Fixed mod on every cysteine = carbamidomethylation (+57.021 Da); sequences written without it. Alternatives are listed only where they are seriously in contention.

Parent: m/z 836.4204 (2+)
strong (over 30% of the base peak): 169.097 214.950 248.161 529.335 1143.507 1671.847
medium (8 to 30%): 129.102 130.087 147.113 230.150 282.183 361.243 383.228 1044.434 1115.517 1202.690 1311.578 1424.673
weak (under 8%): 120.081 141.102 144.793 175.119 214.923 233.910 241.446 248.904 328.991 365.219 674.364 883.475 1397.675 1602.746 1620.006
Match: [Gln->pyro-Glu]-QNEDYRSPAVPALTK
ID confidence: 90%
Chemical formula: C73H114N20O25; Calculated monoisotopic mass: 1670.8264 Da; Precursor error: -0.1 ppm; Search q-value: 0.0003; Protein: Aminotransferase class V domain-containing protein (BRADI_3g39750v3, A0A0Q3FGU5); Location: 138-152; Protein's organism: Brachypodium distachyon; Precursor neutral mass: 1670.826 Da; Residues whose order the peaks leave open: Q1-D4, Y5-A9, P11-A12
Fragment assignments: 147.113: y1 | 248.161: y2 | 361.243: y3 | 529.335: y5 | 1202.690: y11 | 1044.434: b9 | 1143.507: b10 | 1311.578: b12 | 1424.673: b13 | 129.102: y1-H2O | 130.087: y1-NH3 | 230.150: y2-H2O | 1115.517: a10 | 141.102: PA-CO internal | 169.097: PA internal | 282.183: PAL internal | 365.219: PAVP internal | 383.228: PALT internal

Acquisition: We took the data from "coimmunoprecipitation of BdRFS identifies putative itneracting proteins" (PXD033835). Species sampled: Brachypodium distachyon. Sample details: material: leaf; health: healthy; extract: co-immunoprecipitation eluate, in-gel trypsin digest. Enzymatic digestion was performed using trypsin. The measurements were made on Q Exactive HF. Multiply charged fragments may be listed at their singly charged m/z, since the data were charge-deconvoluted.